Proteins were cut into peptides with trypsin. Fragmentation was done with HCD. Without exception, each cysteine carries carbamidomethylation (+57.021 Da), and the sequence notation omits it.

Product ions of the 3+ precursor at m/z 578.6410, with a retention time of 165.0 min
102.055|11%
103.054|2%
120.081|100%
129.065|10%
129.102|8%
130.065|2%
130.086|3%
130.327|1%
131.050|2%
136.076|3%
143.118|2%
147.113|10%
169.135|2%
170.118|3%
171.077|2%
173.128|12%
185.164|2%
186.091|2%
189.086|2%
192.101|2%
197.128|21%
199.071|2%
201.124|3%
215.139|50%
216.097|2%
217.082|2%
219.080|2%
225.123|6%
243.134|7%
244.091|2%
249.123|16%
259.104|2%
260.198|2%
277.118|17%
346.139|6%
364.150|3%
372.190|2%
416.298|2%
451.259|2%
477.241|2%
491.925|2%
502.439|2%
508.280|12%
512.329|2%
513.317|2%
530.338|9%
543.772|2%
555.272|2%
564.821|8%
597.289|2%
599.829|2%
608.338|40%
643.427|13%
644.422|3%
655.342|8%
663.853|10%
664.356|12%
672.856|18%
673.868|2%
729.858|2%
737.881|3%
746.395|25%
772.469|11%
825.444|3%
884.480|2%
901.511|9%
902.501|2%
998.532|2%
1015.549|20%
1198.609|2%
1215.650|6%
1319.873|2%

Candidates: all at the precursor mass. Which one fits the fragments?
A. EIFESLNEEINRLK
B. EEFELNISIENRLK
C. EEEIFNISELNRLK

Select A (EIFESLNEEINRLK). Matched b and y ions: 15 for A, 5 for B and 6 for C.

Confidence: 0.99
Annotation: 102.055: a1; 120.081: imm F; 129.102: y1-H2O; 130.086: y1-NH3; 147.113: y1; 173.128: int SL-CO; 189.086: int ES-CO; 199.071: int ES-H2O; 201.124: int SL; 215.139: a2; 216.097: int NE-CO; 217.082: int ES; 225.123: b2-H2O; 243.134: b2; 244.091: int NE; 249.123: int FE-CO; 260.198: y2; 277.118: int FE; 346.139: int FES-H2O; 364.150: int FES; 372.190: b3-H2O; 416.298: y3; 451.259: y7++; 508.280: y8++; 512.329: y4-H2O; 513.317: y4-NH3; 530.338: y4; 564.821: y9++; 599.829: y10-NH3++; 608.338: y10++; 643.427: y5; 663.853: y11-H2O++; 664.356: y11-H2O++ iso1; 672.856: y11++; 737.881: y12-NH3++; 746.395: y12++; 772.469: y6; 884.480: y7-NH3; 901.511: y7; 998.532: y8-NH3; 1015.549: y8